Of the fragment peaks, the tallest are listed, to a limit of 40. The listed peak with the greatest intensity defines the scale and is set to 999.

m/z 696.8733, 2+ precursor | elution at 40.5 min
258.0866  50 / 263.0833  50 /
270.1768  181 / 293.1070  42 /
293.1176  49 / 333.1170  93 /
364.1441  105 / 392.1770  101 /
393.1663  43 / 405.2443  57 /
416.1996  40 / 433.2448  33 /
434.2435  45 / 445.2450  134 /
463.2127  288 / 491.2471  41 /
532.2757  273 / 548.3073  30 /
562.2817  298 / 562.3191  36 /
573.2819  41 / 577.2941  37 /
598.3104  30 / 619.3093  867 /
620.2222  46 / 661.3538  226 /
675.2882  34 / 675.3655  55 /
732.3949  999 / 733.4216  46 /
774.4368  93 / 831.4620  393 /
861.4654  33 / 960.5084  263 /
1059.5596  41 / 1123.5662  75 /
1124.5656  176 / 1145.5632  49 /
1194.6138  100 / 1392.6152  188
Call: VVAYEVISSNVGR (near certain, 99%)
Formula: C61H101N17O20 | Calculated mass: 1391.7409 Da | Explained intensity: 76% | Backbone bonds with an ion: 8 of 12 | Observed mass: 1391.732 Da
Peak annotations: y4 = 445.2450; y5 = 532.2757; y6 = 619.3093; y7 = 732.3949; y8 = 831.4620; y9 = 960.5084; y10 = 1123.5662; y11 = 1194.6138; b3 = 270.1768; b4 = 433.2448; b5 = 562.2817; b6 = 661.3538; b7 = 774.4368; b8 = 861.4654; a4 = 405.2443; int YEV = 392.1770; int VAYE = 463.2127

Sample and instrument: The proteins underwent trypsin digestion.